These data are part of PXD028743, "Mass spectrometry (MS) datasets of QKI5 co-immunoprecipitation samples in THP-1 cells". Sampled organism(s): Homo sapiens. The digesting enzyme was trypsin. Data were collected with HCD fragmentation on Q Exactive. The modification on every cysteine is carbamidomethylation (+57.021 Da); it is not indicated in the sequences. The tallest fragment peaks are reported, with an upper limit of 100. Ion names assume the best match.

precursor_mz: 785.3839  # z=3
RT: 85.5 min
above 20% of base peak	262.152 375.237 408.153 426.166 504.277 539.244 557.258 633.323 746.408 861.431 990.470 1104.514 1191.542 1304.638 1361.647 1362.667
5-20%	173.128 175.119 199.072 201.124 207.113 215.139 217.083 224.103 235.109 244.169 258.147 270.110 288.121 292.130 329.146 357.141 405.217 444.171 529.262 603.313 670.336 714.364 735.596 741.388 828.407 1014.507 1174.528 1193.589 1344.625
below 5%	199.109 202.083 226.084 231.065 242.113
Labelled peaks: {"175.119": "y1 +R", "262.152": "y2 +S", "375.237": "y3 +L", "504.277": "y4 +E", "633.323": "y5 +E", "746.408": "y6 +L", "861.431": "y7 +D", "990.470": "y8 +E", "1104.514": "y9 +N", "1191.542": "y10 +S", "1304.638": "y11 +L", "1361.647": "y12 +G", "217.083": "b2 +ES", "288.121": "b3 +A", "1174.528": "y10-NH3", "1344.625": "y12-NH3", "199.072": "b2-H2O", "270.110": "b3-H2O", "357.141": "b4-H2O", "444.171": "b5-H2O", "557.258": "b6-H2O", "670.336": "b7-H2O", "741.388": "b8-H2O", "828.407": "b9-H2O", "173.128": "SI-CO internal", "201.124": "SI internal", "202.083": "SN internal", "207.113": "SF-CO internal", "235.109": "SF internal", "258.147": "GLS internal", "292.130": "SFG internal", "405.217": "SFGL internal"}
Call: ESASSILASFGLSNEDLEELSR, near certain
Formula: C99H160N26O40; Calculated monoisotopic mass: 2353.1285 Da; Matched intensity: 80%; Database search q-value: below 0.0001; Protein match: Zinc finger protein 638 (ZNF638, Q14966); Species: Homo sapiens; Observed mass: 2353.130 Da; Order not fixed by the main ion series: E1-S2, S4-F10